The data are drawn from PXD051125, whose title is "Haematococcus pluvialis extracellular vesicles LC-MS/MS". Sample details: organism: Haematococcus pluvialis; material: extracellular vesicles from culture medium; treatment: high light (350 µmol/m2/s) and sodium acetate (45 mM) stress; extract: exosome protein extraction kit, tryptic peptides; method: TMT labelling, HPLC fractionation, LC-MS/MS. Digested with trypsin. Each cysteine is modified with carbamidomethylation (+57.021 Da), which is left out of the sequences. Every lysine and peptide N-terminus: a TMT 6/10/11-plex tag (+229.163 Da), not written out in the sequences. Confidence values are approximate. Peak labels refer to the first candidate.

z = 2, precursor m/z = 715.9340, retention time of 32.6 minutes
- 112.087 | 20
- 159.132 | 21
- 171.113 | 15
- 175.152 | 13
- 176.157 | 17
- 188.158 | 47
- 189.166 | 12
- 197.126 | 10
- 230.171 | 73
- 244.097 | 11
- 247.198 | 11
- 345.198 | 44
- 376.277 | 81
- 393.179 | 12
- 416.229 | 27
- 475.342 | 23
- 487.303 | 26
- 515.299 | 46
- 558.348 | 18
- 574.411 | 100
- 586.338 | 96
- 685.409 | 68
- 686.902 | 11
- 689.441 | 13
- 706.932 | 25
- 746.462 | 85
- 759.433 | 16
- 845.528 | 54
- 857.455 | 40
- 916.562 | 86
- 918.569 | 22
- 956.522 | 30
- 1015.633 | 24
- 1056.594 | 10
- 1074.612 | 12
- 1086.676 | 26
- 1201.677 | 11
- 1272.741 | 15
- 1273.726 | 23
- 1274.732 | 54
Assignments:
y1 +K: 376.277
y2 +V: 475.342
y3 +V: 574.411
y4 +N[Deamidated]: 689.441
y5 +G: 746.462
y6 +V: 845.528
y7 +A: 916.562
y8 +V: 1015.633
y9 +A: 1086.676
b1 +D: 345.198
b2 +A: 416.229
b3 +V: 515.299
b4 +A: 586.338
b5 +V: 685.409
b7 +GN[Deamidated]: 857.455
b8 +V: 956.522
a3: 487.303
a4: 558.348
p-H2O^2: 706.932
int. AV: 171.113
cleaved tag: 230.171
Best hit: DAVAVGN[Deamidated]VVK (0.99)
Elemental formula: C58[13C]8H113N13[15N]2O19
Bond coverage: 9 of 9
Observed mass: 1429.853 Da